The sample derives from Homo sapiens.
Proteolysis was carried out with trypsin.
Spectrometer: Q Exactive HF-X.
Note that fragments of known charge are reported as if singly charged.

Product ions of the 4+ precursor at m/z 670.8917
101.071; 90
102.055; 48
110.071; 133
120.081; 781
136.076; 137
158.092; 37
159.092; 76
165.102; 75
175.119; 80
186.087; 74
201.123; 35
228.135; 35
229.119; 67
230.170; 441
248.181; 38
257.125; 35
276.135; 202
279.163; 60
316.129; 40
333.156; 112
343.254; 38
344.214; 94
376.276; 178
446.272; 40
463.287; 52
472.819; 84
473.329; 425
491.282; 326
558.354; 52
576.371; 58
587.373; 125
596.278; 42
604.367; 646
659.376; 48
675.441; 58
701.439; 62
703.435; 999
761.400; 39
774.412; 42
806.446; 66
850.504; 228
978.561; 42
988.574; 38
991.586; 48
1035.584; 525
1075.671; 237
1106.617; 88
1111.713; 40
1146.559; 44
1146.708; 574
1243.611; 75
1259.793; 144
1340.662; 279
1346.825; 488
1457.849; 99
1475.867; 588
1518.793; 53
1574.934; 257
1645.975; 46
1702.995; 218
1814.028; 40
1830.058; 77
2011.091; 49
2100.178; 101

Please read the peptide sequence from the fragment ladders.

Precursor m/z 670.8917, charge 4+, neutral mass 2679.538 Da.

y ions, from the C-terminus, starting at water plus a proton (19.018):
y1 376.276: +357.258 = K(+229.16)
y2 473.329: +97.053 = P
y3 587.373: +114.044 = N
y5 1075.671: +488.298 = perhaps K(+229.16) + M (order unknown)
y6 1146.708: +71.037 = A
y7 1259.793: +113.085 = L/I
y8 1346.825: +87.032 = S
y9 1475.867: +129.042 = E
y10 1574.934: +99.067 = V
y11 1645.975: +71.041 = A
y12 1702.995: +57.020 = G
Between the last y ion and the whole peptide (MH+): 977.55 = a gap (residues unknown)

b series, read from the N-terminus, starting from a proton (1.007):
b1 344.214: +343.207 = N with the terminal +229.16
b2 491.282: +147.068 = F
b3 604.367: +113.085 = L/I
b4 703.435: +99.068 = V
b5 850.504: +147.069 = F
b6 978.561: +128.057 = Q
b7 1035.584: +57.023 = G
b8 1106.617: +71.033 = A

Partial sequence: (tmt)-NFLVFQGAVESLA[488.298]NPK(tmt). Leu and Ile weigh the same, so both are written L.

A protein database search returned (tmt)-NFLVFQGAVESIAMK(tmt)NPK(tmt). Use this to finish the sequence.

488.298 Da is MK(tmt), whose residues add up to 488.298.
Calculated mass 2679.539 Da; observed 2679.538 Da.

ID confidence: confident, 99%
Matched peaks:
101.071,imm. Q
102.055,imm. E
120.081,imm. F
158.092,internal-QG-CO
186.087,internal-QG
201.123,internal-SI
228.135,internal-GAV
229.119,internal-VE
230.170,cleaved tag
257.125,internal-QGA
276.135,internal-FQ
333.156,internal-FQG
344.214,b1
376.276,y1
463.287,a2
472.819,y4++
473.329,y2
491.282,b2
576.371,a3
587.373,y3
604.367,b3
675.441,a4
703.435,b4
850.504,b5
978.561,b6
1035.584,b7
1075.671,y5
1106.617,b8
1146.708,y6
1259.793,y7
1346.825,y8
1457.849,y9-H2O
1475.867,y9
1574.934,y10
1645.975,y11
1702.995,y12
1814.028,y13-NH3